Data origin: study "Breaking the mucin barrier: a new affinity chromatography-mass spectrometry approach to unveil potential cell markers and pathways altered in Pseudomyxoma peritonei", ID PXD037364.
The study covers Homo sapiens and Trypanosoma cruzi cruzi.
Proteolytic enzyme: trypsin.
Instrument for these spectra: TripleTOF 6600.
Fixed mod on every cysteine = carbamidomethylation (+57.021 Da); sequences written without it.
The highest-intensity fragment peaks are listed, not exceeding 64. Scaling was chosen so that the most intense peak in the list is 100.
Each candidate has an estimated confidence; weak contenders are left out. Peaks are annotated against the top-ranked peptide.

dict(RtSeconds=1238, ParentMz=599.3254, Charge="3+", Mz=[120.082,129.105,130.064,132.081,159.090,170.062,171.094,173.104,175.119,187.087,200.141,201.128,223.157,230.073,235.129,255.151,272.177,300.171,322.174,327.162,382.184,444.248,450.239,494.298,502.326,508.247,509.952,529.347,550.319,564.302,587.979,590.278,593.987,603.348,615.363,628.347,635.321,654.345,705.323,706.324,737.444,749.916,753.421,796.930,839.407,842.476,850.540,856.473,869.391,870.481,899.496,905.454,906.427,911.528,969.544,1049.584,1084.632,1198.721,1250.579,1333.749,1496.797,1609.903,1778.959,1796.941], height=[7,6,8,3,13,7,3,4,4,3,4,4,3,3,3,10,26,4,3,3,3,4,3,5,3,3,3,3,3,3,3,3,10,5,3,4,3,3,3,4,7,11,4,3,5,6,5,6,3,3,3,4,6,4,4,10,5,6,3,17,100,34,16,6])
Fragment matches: 1496.797 y12, 1609.903 y13, 272.177 a2, 1333.749 y11, 159.090 imm. W, 1049.584 y9, 603.348 y10^2, 300.171 b2, 175.119 y1, 796.930 y13-NH3^2, 529.347 y4
Candidate peptides:
- WLYQRPQASHQLLR (confidence 0.98)
Modified residues: none; Calculated monoisotopic mass: 1794.9642 Da; Precursor mass error: -5.5 ppm; Explained intensity: 47%; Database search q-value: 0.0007; Measured neutral mass: 1794.954 Da; Order not fixed by the main ion series: P6-H10, Q11-L13